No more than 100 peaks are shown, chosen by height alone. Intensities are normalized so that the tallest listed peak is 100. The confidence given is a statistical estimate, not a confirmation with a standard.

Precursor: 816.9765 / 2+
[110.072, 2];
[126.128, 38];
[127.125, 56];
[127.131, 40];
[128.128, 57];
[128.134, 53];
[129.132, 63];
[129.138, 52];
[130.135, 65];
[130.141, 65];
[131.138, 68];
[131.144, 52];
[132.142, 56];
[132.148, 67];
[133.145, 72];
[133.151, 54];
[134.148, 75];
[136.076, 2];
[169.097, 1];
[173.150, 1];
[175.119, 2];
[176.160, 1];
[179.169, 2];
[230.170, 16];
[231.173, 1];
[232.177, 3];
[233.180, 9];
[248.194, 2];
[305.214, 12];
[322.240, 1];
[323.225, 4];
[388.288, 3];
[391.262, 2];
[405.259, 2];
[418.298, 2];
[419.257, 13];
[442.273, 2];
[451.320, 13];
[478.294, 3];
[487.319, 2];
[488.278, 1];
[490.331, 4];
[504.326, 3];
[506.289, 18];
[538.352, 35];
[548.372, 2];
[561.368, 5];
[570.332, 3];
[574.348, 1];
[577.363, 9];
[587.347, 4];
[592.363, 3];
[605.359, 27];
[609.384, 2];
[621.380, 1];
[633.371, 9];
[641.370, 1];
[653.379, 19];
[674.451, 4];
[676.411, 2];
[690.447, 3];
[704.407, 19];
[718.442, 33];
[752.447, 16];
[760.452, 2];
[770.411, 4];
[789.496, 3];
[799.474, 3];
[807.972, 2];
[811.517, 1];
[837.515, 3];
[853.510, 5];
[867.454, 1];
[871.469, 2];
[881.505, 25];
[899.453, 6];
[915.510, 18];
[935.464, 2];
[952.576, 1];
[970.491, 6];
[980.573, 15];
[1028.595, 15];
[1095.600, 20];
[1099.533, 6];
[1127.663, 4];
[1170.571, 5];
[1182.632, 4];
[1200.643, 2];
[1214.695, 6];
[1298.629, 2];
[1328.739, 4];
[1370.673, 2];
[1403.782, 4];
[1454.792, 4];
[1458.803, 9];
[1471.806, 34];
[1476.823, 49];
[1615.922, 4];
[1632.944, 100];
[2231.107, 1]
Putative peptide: [TMTpro]-NSVLYVDSK[TMTpro]
How sure: secure, 99%
Modified residues: a TMTpro tag on the N-terminus and a TMTpro tag on K9
Elemental formula: C61[13C]14H123N13[15N]4O22
Precursor mass error: +0.3 ppm
Intensity explained: 83%
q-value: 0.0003
Protein match: Ketimine reductase mu-crystallin (CRYM, A0A9F5IHW0)
Location: 177-185
Taxon: Python bivittatus
Observed mass: 1631.938 Da
Matched peaks: 126.13 -> reporter | 127.13 -> reporter | 127.13 -> reporter | 128.13 -> reporter | 128.13 -> reporter | 129.13 -> reporter | 129.14 -> reporter | 130.14 -> reporter | 130.14 -> reporter | 131.14 -> reporter | 131.14 -> reporter | 132.14 -> reporter | 132.15 -> reporter | 133.15 -> reporter | 133.15 -> reporter | 134.15 -> reporter | 136.08 -> Imm-Y | 305.21 -> intact tag | 391.26 -> a1 | 419.26 -> b1 | 451.32 -> y1 | 478.29 -> a2 | 488.28 -> b2-H2O | 506.29 -> b2 | 538.35 -> y2 | 577.36 -> a3 | 587.35 -> b3-H2O | 605.36 -> b3 | 653.38 -> y3 | 690.45 -> a4 | 718.44 -> b4 | 752.45 -> y4 | 807.97 -> precursor-H2O++ | 853.51 -> a5 | 881.51 -> b5 | 915.51 -> y5 | 952.58 -> a6 | 980.57 -> b6 | 1028.60 -> y6 | 1095.60 -> b7 | 1127.66 -> y7 | 1182.63 -> b8 | 1214.70 -> y8 | 1632.94 -> precursor

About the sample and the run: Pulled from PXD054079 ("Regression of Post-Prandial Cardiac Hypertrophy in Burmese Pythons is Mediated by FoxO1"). The material is from Python bivittatus. Conditions of this sample: material: heart ventricle tissue; mixed: pooled feeding timepoints (TMT multiplex). The enzyme used for digestion was trypsin. The spectra were recorded on Q Exactive HF-X. Charge deconvolution was applied to those fragments whose charge was readable.